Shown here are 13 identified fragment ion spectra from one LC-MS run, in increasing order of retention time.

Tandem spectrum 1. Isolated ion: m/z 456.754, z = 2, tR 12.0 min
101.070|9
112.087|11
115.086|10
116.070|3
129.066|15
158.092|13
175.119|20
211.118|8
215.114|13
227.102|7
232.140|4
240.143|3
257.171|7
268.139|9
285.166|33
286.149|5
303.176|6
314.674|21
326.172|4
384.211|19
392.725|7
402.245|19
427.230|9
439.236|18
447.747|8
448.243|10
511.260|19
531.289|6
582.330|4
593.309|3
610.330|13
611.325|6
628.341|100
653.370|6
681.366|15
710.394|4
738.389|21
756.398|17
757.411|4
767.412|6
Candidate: GARPEVAGR
How sure: 0.99
Peaks accounted for:
* 175.119 = y1
* 232.140 = y2
* 303.176 = y3
* 402.245 = y4
* 531.289 = y5
* 628.341 = y6
* 314.674 = y6(2+)
* 392.725 = y7(2+)
* 129.066 = b2
* 285.166 = b3
* 511.260 = b5
* 610.330 = b6
* 681.366 = b7
* 738.389 = b8
* 158.092 = y1-17
* 215.114 = y2-17
* 286.149 = y3-17
* 767.412 = y7-17
* 384.211 = y7-17(2+)
* 268.139 = b3-17
* 593.309 = b6-17
* 101.070 = a2
* 257.171 = a3
* 653.370 = a7
* 710.394 = a8
* 447.747 = prec-18(2+)
* 448.243 = prec-17(2+)
* 227.102 = int. PE
* 326.172 = int. PEV
* 112.087 = imm(R-17)

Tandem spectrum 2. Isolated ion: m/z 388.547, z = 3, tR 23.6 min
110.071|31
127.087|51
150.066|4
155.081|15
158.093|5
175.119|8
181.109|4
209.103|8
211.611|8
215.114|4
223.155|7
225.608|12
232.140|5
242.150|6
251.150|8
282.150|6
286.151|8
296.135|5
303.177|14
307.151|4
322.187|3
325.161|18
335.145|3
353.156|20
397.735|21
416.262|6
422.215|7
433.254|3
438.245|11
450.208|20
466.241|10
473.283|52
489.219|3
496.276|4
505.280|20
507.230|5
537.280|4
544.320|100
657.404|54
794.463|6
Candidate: GPGSAHLAGLAGR
How sure: 0.99
Peaks accounted for:
* 175.119 = y1
* 232.140 = y2
* 303.177 = y3
* 416.262 = y4
* 473.283 = y5
* 544.320 = y6
* 657.404 = y7
* 794.463 = y8
* 397.735 = y8(2+)
* 433.254 = y9(2+)
* 505.280 = y11(2+)
* 155.081 = b2
* 507.230 = b6
* 158.093 = y1-17
* 215.114 = y2-17
* 286.151 = y3-17
* 496.276 = y11-18(2+)
* 489.219 = b6-18
* 127.087 = a2
* 181.109 = int. AH-28
* 209.103 = int. AH
* 223.155 = int. HL-28
* 242.150 = int. LAG
* 251.150 = int. HL
* 296.135 = int. SAH
* 322.187 = int. AHL
* 353.156 = int. GSAH
* 450.208 = int. PGSAH
* 110.071 = imm(H)

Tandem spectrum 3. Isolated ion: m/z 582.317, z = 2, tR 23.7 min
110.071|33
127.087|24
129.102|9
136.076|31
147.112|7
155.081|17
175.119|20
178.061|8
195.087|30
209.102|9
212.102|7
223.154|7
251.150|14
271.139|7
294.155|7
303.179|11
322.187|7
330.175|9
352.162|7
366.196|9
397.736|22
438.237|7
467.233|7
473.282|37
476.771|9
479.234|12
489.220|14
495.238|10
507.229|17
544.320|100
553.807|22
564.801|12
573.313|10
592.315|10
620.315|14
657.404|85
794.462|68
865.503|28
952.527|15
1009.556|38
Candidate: GPGSAHLAGLAGR
How sure: 0.99
Peaks accounted for:
* 175.119 = y1
* 303.179 = y3
* 473.282 = y5
* 544.320 = y6
* 657.404 = y7
* 794.462 = y8
* 397.736 = y8(2+)
* 865.503 = y9
* 952.527 = y10
* 476.771 = y10(2+)
* 1009.556 = y11
* 553.807 = y12(2+)
* 155.081 = b2
* 212.102 = b3
* 507.229 = b6
* 620.315 = b7
* 352.162 = b5-18
* 489.220 = b6-18
* 127.087 = a2
* 479.234 = a6
* 573.313 = prec-18(2+)
* 209.102 = int. AH
* 223.154 = int. HL-28
* 251.150 = int. HL
* 322.187 = int. AHL
* 110.071 = imm(H)

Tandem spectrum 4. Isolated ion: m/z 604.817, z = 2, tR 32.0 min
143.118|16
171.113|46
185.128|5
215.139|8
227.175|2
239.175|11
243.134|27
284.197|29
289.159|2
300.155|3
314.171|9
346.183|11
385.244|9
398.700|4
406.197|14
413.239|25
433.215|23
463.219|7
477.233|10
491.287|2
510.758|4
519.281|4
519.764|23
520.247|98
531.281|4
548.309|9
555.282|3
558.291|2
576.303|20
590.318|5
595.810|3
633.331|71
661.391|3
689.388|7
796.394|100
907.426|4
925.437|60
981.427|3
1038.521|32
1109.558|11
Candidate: VALEYISSGNR
How sure: 0.99
Peaks accounted for:
* 289.159 = y2
* 346.183 = y3
* 433.215 = y4
* 520.247 = y5
* 633.331 = y6
* 796.394 = y7
* 398.700 = y7(2+)
* 925.437 = y8
* 463.219 = y8(2+)
* 1038.521 = y9
* 519.764 = y9(2+)
* 1109.558 = y10
* 555.282 = y10(2+)
* 171.113 = b2
* 284.197 = b3
* 413.239 = b4
* 576.303 = b5
* 689.388 = b6
* 907.426 = y8-18
* 510.758 = y9-18(2+)
* 558.291 = b5-18
* 143.118 = a2
* 385.244 = a4
* 548.309 = a5
* 661.391 = a6
* 595.810 = prec-18(2+)
* 185.128 = int. AL
* 215.139 = int. LE-28
* 243.134 = int. LE
* 314.171 = int. ALE
* 406.197 = int. LEY
* 477.233 = int. ALEY
* 519.281 = int. LEYI

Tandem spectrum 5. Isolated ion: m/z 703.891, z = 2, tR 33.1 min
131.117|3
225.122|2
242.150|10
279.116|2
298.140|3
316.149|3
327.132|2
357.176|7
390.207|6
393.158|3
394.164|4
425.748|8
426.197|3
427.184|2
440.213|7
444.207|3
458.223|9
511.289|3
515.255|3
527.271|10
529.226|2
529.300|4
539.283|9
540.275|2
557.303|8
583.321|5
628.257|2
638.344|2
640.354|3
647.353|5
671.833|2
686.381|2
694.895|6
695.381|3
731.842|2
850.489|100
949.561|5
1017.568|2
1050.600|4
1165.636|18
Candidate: LQDTVPLLHGASR
How sure: 0.99
Peaks accounted for:
* 390.207 = y4
* 527.271 = y5
* 640.354 = y6
* 850.489 = y8
* 425.748 = y8(2+)
* 949.561 = y9
* 1050.600 = y10
* 1165.636 = y11
* 583.321 = y11(2+)
* 647.353 = y12(2+)
* 242.150 = b2
* 357.176 = b3
* 458.223 = b4
* 557.303 = b5
* 1017.568 = b9
* 638.344 = y12-18(2+)
* 225.122 = b2-17
* 440.213 = b4-18
* 539.283 = b5-18
* 540.275 = b5-17
* 529.300 = a5
* 694.895 = prec-18(2+)
* 695.381 = prec-17(2+)
* 298.140 = int. DTV-18
* 316.149 = int. DTV
* 444.207 = int. QDTV

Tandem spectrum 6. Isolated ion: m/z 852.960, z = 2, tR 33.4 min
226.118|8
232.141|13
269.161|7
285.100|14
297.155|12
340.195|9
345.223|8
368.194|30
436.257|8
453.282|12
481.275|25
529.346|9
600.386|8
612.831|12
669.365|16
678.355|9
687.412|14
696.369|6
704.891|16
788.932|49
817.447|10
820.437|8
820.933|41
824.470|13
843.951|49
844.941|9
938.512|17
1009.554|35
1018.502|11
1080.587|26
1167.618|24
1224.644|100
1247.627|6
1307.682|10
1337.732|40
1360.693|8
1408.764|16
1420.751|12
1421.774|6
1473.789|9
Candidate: AGPAALGSAANHSAALLGR
How sure: 0.99
Peaks accounted for:
* 232.141 = y2
* 345.223 = y3
* 529.346 = y5
* 600.386 = y6
* 687.412 = y7
* 824.470 = y8
* 938.512 = y9
* 1009.554 = y10
* 1080.587 = y11
* 1167.618 = y12
* 1224.644 = y13
* 612.831 = y13(2+)
* 1337.732 = y14
* 669.365 = y14(2+)
* 1408.764 = y15
* 704.891 = y15(2+)
* 788.932 = y17(2+)
* 817.447 = y18(2+)
* 226.118 = b3
* 297.155 = b4
* 368.194 = b5
* 481.275 = b6
* 696.369 = b9
* 1018.502 = b12
* 1247.627 = b15
* 1360.693 = b16
* 1473.789 = b17
* 678.355 = b9-18
* 269.161 = a4
* 340.195 = a5
* 453.282 = a6
* 843.951 = prec-18(2+)

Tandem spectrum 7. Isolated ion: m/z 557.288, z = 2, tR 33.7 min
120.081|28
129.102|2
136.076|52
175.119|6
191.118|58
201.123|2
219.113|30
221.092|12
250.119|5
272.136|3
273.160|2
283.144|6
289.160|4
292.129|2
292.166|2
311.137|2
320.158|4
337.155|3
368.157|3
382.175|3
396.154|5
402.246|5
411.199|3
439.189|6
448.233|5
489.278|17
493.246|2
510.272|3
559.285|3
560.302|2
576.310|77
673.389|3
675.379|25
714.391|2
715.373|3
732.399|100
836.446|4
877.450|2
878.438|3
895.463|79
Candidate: AFYGVSSLNR
How sure: 0.99
Peaks accounted for:
* 175.119 = y1
* 289.160 = y2
* 402.246 = y3
* 489.278 = y4
* 576.310 = y5
* 675.379 = y6
* 732.399 = y7
* 895.463 = y8
* 448.233 = y8(2+)
* 219.113 = b2
* 382.175 = b3
* 272.136 = y2-17
* 559.285 = y5-17
* 714.391 = y7-18
* 715.373 = y7-17
* 877.450 = y8-18
* 878.438 = y8-17
* 191.118 = a2
* 201.123 = int. SL
* 221.092 = int. YG
* 283.144 = int. FY-28
* 311.137 = int. FY
* 320.158 = int. YGV
* 120.081 = imm(F)
* 136.076 = imm(Y)

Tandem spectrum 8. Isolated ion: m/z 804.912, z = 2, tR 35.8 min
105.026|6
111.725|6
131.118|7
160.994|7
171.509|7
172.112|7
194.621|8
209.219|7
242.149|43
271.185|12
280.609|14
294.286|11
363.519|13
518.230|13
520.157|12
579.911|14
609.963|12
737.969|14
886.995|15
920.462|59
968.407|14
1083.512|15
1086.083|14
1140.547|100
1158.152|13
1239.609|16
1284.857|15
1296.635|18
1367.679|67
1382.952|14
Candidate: LQAGVGYGNTLSC(cam)IR
How sure: 0.90
Peaks accounted for:
* 920.462 = y8
* 1140.547 = y10
* 1239.609 = y11
* 1296.635 = y12
* 1367.679 = y13
* 242.149 = b2

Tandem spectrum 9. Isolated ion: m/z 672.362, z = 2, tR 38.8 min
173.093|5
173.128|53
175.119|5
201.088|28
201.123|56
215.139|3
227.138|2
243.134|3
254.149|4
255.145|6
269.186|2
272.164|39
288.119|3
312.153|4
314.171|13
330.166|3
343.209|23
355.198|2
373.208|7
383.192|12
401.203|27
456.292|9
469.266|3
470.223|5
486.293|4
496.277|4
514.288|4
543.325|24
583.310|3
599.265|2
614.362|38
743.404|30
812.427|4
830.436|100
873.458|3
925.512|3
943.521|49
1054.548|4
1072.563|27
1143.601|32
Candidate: SLAELSEASLAPR
How sure: 0.99
Peaks accounted for:
* 175.119 = y1
* 343.209 = y3
* 456.292 = y4
* 543.325 = y5
* 614.362 = y6
* 743.404 = y7
* 830.436 = y8
* 943.521 = y9
* 1143.601 = y11
* 201.123 = b2
* 272.164 = b3
* 401.203 = b4
* 514.288 = b5
* 255.145 = y2-17
* 812.427 = y8-18
* 925.512 = y9-18
* 254.149 = b3-18
* 383.192 = b4-18
* 496.277 = b5-18
* 583.310 = b6-18
* 1054.548 = b11-18
* 173.128 = a2
* 373.208 = a4
* 486.293 = a5
* 173.093 = int. AE-28
* 201.088 = int. AE
* 215.139 = int. EL-28
* 243.134 = int. EL
* 288.119 = int. SEA
* 312.153 = int. ELS-18
* 314.171 = int. LAE
* 330.166 = int. ELS

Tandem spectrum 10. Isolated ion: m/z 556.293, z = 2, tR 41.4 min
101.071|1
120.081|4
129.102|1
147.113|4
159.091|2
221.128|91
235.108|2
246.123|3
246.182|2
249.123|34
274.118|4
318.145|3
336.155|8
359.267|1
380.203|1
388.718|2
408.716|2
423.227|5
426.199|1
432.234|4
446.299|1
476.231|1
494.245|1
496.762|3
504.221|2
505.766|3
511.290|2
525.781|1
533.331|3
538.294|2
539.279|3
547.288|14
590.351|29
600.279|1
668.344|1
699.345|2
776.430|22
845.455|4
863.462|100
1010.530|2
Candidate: TFSWGSSLVK
How sure: 0.99
Peaks accounted for:
* 147.113 = y1
* 246.182 = y2
* 359.267 = y3
* 446.299 = y4
* 533.331 = y5
* 590.351 = y6
* 776.430 = y7
* 388.718 = y7(2+)
* 863.462 = y8
* 432.234 = y8(2+)
* 1010.530 = y9
* 505.766 = y9(2+)
* 249.123 = b2
* 336.155 = b3
* 129.102 = y1-18
* 380.203 = y7-17(2+)
* 845.455 = y8-18
* 423.227 = y8-18(2+)
* 496.762 = y9-18(2+)
* 318.145 = b3-18
* 504.221 = b4-18
* 221.128 = a2
* 547.288 = prec-18(2+)
* 235.108 = int. FS
* 246.123 = int. SW-28
* 274.118 = int. SW
* 120.081 = imm(F)
* 159.091 = imm(W)

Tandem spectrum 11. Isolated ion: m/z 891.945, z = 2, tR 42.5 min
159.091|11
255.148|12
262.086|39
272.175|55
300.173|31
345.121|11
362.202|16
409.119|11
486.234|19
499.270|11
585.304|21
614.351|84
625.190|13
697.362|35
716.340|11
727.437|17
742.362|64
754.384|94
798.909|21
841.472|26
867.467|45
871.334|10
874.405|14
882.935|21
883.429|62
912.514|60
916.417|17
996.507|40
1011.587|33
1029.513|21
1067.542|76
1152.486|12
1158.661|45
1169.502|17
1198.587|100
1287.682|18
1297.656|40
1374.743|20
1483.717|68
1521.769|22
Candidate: WLGEVMAEIGPTHSQK
How sure: 0.99
Peaks accounted for:
* 362.202 = y3
* 499.270 = y4
* 697.362 = y6
* 754.384 = y7
* 867.467 = y8
* 996.507 = y9
* 1067.542 = y10
* 1198.587 = y11
* 1297.656 = y12
* 1483.717 = y14
* 742.362 = y14(2+)
* 798.909 = y15(2+)
* 300.173 = b2
* 486.234 = b4
* 585.304 = b5
* 716.340 = b6
* 916.417 = b8
* 1029.513 = b9
* 272.175 = a2
* 882.935 = prec-18(2+)
* 883.429 = prec-17(2+)
* 159.091 = imm(W)

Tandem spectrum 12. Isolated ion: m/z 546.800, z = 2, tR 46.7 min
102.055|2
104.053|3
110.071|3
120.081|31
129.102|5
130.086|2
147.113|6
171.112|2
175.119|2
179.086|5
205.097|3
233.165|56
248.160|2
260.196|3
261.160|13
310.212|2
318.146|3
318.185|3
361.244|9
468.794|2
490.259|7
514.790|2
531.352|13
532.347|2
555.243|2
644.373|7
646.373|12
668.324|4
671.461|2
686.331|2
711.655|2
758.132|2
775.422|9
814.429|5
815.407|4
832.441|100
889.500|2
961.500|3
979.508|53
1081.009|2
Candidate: IFGEDGLTLK
How sure: 0.99
Peaks accounted for:
* 147.113 = y1
* 260.196 = y2
* 361.244 = y3
* 531.352 = y5
* 646.373 = y6
* 775.422 = y7
* 832.441 = y8
* 979.508 = y9
* 490.259 = y9(2+)
* 261.160 = b2
* 318.185 = b3
* 129.102 = y1-18
* 130.086 = y1-17
* 814.429 = y8-18
* 961.500 = y9-18
* 233.165 = a2
* 171.112 = int. GL
* 205.097 = int. FG
* 102.055 = imm(E)
* 120.081 = imm(F)

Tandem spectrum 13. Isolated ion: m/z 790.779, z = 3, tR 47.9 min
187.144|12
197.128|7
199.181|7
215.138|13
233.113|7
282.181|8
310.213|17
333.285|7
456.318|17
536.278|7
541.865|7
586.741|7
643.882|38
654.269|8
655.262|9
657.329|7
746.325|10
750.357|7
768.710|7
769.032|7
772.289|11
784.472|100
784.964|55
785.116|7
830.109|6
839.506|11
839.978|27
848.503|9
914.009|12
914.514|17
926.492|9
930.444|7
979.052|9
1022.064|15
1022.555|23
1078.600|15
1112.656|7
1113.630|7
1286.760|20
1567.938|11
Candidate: LTLSEMQPALPQLQQHVPVLK
How sure: 0.90
Peaks accounted for:
* 456.318 = y4
* 1286.760 = y11
* 643.882 = y11(2+)
* 1567.938 = y14
* 784.472 = y14(2+)
* 848.503 = y15(2+)
* 914.009 = y16(2+)
* 1022.064 = y18(2+)
* 1078.600 = y19(2+)
* 215.138 = b2
* 839.978 = y15-17(2+)
* 197.128 = b2-18
* 310.213 = b3-18
* 657.329 = b6-18
* 187.144 = a2
* 785.116 = prec-17(3+)
* 282.181 = int. PAL
* 914.514 = y16(2+) M+1

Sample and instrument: Sample conditions: run type: standard. Spectra were acquired by HCD fragmentation. Source: synthetic peptides.